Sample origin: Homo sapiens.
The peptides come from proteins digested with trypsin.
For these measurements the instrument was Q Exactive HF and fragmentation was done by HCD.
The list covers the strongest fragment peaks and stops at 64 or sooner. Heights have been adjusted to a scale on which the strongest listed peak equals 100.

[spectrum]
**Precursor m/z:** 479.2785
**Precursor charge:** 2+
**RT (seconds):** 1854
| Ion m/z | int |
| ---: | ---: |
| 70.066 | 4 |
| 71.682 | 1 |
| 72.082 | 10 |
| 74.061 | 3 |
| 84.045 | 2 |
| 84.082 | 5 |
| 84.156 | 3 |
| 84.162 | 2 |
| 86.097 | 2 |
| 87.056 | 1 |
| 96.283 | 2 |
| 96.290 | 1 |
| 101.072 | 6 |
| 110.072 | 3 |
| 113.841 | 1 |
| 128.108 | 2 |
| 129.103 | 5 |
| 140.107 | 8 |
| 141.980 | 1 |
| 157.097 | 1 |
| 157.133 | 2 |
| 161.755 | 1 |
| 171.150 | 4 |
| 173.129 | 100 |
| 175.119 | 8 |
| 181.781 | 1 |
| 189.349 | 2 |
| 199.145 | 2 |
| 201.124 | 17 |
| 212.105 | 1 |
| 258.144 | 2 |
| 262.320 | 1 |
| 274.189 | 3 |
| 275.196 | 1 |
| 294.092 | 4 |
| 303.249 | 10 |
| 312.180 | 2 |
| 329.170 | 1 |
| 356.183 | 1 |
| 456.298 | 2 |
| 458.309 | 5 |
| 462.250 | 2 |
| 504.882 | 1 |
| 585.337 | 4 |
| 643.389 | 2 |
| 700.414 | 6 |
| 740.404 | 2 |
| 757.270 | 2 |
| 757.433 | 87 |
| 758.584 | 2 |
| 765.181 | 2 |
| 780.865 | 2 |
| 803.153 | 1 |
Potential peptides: {"TVGGGQK[Propionyl]VR": 0.90}
PTMs: propionylation on K7
Formula: C40H72N14O13
Calculated mass: 956.5403 Da
Intensity explained: 74%
Cleavages seen: 6 of 8
From protein: Multifunctional procollagen lysine hydroxylase and glycosyltransferase LH3 (PLOD3, O60568)
Protein positions: 83-91
Neutral mass: 956.542 Da
Stretches of unproven order: T1-V2, G5-Q6
Marked peaks:
72.082	imm V
74.061	a1
84.045	imm Q-NH3
101.072	imm Q
129.103	internal-VG-CO
157.097	internal-VG
173.129	a2
175.119	y1
201.124	b2
258.144	b3
274.189	y2
458.309	y3
643.389	y5
700.414	y6
740.404	y7-NH3
757.433	y7